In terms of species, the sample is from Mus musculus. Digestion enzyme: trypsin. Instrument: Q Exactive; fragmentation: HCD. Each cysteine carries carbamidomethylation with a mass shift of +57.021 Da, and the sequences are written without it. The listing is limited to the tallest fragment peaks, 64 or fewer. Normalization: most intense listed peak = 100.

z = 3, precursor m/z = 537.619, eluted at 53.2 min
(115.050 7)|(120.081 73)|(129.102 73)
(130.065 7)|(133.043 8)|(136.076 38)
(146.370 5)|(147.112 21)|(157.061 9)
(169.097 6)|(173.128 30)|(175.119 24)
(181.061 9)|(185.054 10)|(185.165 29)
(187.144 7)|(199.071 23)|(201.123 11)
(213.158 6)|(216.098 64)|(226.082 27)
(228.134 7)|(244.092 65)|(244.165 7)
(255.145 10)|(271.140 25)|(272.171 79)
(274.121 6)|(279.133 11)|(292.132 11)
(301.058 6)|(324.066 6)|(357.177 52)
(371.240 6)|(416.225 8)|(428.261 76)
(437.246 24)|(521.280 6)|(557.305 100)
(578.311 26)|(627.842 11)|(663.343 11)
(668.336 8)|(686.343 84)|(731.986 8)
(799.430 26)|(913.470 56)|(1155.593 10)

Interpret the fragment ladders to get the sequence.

The precursor has m/z 537.619 and charge 3+, which gives a neutral mass of 1609.835 Da.

The y ladder begins at 19.018 (water plus a proton) and is read from the C-terminus:
y1 175.119: +156.101 = R
y2 272.171: +97.052 = P
y3 371.240: +99.069 = V
y4 428.261: +57.021 = G
y5 557.305: +129.044 = E
y6 686.343: +129.038 = E
y7 799.430: +113.087 = L/I
y8 913.470: +114.040 = N
y? 1155.593: +242.123 = perhaps E + L/I, or K + N (order unknown)
End of the y ladder to MH+: 455.25 = an unresolved gap

Stepping through the b ions from the N-terminus, beginning from a proton (1.007):
b2 244.092: +243.085 = perhaps D + Q, or E + N, or G + W (order unknown)
b3 357.177: +113.085 = L/I

Given the precursor mass, the b ion at 357.177 and the y ion at 1155.593 break bonds that are 99.08 apart: V

Partial sequence: (243.085 Da)LV(242.123 Da)NLEEGVPR. Read L as L or I.

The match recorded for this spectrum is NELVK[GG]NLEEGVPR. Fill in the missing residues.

The gap of 243.085 is NE, calculated 243.086.
The gap of 242.123 is K[GG], calculated 242.138.
The peptide's calculated mass is 1609.842 Da.

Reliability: very high
Peak labels:
  557.305 y(5)
  686.343 y(6)
  272.171 y(2)
  428.261 y(4)
  244.092 b(2)
  216.098 a(2)
  913.470 y(8)
  357.177 b(3)
  185.165 int(LV-CO)
  226.082 b(2)-H2O
  578.311 y(9)++
  799.430 y(7)
  175.119 y(1)
  627.842 y(10)++
  1155.593 y(9)
  255.145 y(2)-NH3
  668.336 y(6)-H2O
  228.134 int(NL)
  371.240 y(3)
  213.158 int(LV)